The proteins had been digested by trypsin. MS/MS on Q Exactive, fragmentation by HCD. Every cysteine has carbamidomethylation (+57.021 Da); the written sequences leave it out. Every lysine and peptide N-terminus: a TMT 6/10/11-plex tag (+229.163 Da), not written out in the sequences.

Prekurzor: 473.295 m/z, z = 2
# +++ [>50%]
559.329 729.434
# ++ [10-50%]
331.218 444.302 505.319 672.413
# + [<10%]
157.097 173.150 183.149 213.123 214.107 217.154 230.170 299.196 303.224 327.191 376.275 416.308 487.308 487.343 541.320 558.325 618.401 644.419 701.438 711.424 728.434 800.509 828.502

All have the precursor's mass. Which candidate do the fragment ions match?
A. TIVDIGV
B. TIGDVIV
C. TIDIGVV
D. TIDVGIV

Option C, TIDIGVV.

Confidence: very strong
Fragment annotation:
157.097,int. GV
217.154,y2
230.170,whole tag
303.224,a1
331.218,b1
416.308,a2
444.302,b2
541.320,b3-H2O
559.329,b3
644.419,a4
672.413,b4
701.438,a5
711.424,b5-H2O
729.434,b5
800.509,a6
828.502,b6